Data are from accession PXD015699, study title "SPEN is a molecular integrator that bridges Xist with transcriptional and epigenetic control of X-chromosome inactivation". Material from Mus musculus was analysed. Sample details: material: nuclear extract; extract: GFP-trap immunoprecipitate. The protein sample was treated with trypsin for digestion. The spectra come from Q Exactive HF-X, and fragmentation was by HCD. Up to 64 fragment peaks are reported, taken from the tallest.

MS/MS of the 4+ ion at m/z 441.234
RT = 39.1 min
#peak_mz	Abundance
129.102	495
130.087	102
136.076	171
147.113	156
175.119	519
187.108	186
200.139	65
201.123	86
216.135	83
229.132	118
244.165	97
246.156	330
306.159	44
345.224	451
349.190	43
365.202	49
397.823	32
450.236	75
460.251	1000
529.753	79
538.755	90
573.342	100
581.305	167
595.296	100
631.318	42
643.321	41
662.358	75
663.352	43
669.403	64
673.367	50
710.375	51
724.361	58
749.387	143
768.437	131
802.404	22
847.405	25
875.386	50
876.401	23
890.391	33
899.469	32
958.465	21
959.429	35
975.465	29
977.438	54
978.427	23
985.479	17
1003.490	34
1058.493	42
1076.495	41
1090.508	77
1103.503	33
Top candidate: VSKEMDRETLIDVAR, high, 99%
Calculated mass: 1760.9091 Da; Matched intensity: 55%; Backbone bonds with an ion: 9 of 14; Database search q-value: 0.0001; Species: Mus musculus; Neutral mass: 1760.907 Da; Stretches of unproven order: V1-S2, E4-E8
What each peak is: 175.12: y1; 187.11: b2; 216.14: internal SK; 229.13: y2-17; 246.16: y2; 345.22: y3; 460.25: y4; 529.75: b9-18^2+; 538.76: b9^2+; 573.34: y5; 595.30: b10^2+; 643.32: b11-17^2+; 724.36: y12^2+; 975.47: b8; 1058.49: b9-18; 1076.50: b9